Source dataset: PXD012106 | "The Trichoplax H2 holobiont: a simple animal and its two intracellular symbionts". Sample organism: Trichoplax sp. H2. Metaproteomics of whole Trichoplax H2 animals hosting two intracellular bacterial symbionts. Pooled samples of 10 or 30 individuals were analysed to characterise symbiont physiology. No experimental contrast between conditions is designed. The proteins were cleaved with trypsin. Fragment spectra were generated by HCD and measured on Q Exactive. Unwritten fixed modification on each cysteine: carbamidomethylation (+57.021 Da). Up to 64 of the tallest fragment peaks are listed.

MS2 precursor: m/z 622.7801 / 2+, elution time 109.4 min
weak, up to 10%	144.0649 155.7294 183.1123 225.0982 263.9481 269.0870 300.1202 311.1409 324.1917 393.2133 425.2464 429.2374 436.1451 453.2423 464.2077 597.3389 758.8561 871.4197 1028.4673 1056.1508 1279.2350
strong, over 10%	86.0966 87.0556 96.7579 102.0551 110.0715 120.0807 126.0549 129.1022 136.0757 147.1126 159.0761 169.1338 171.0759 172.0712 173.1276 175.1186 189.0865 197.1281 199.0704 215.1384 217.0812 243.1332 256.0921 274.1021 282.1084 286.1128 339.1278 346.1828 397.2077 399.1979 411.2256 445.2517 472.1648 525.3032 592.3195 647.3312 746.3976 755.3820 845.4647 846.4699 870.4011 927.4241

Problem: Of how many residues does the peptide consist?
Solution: 11 residues in total.

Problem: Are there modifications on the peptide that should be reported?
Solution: No modification to report.

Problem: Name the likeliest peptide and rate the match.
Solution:
- ESTGDYFVGNR: 99%

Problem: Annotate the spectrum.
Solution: 87.0556 (Imm-N), 102.0551 (a1), 120.0807 (Imm-F), 136.0757 (Imm-Y), 175.1186 (y1), 189.0865 (a2), 199.0704 (b2-H2O), 217.0812 (b2), 256.0921 (TGD-H2O internal), 274.1021 (TGD internal), 300.1202 (b3-H2O), 346.1828 (y3), 445.2517 (y4), 472.1648 (b5-H2O), 592.3195 (y5), 755.3820 (y6), 870.4011 (y7), 927.4241 (y8)

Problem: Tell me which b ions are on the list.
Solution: b2.